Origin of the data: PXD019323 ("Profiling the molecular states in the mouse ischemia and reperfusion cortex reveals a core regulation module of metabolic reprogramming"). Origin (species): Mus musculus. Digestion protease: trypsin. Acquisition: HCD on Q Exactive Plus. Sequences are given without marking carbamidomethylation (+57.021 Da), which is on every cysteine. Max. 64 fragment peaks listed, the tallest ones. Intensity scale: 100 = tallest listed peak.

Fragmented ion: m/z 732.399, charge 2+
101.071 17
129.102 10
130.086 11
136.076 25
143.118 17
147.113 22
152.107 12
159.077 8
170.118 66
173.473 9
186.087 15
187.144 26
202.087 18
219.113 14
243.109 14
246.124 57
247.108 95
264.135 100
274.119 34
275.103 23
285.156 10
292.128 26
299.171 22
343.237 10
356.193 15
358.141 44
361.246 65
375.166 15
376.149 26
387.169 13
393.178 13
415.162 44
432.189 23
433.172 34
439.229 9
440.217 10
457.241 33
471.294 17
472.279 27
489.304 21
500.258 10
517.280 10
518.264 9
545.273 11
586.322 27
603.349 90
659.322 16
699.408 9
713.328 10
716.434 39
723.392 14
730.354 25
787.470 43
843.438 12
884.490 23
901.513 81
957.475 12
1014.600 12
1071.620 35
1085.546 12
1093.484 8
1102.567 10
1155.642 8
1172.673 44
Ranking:
1. QYTGINAINQK(hib)K	90%
Formula: C64H106N18O21
Monoisotopic mass: 1462.7780 Da
Explained intensity: 70%
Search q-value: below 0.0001
Protein match: Actin-related protein 3B (Actr3b, Q641P0)
Protein positions: 255-266
Species: Mus musculus
Observed mass: 1462.783 Da
Assignments: 101.071 -> a1, 129.102 -> y1-H2O, 130.086 -> y1-NH3, 136.076 -> immonium Y, 147.113 -> y1, 159.077 -> internal TG, 186.087 -> internal NA, 243.109 -> internal NQ, 264.135 -> a2, 274.119 -> b2-H2O, 275.103 -> b2-NH3, 285.156 -> internal GIN, 292.128 -> b2, 299.171 -> internal INA, 343.237 -> y2-H2O, 356.193 -> internal INQ, 361.246 -> y2, 375.166 -> b3-H2O, 376.149 -> b3-NH3, 393.178 -> b3, 432.189 -> b4-H2O, 433.172 -> b4-NH3, 457.241 -> internal NQK(hib), 471.294 -> y3-H2O, 472.279 -> y3-NH3, 489.304 -> y3, 545.273 -> b5-H2O, 586.322 -> y4-NH3, 603.349 -> y4, 659.322 -> b6-H2O, 699.408 -> y5-NH3, 716.434 -> y5, 723.392 -> precursor-H2O(2+), 730.354 -> b7-H2O, 787.470 -> y6, 843.438 -> b8-H2O, 884.490 -> y7-NH3, 901.513 -> y7, 957.475 -> b9-H2O, 1014.600 -> y8, 1071.620 -> y9, 1085.546 -> b10-H2O, 1155.642 -> y10-NH3, 1172.673 -> y10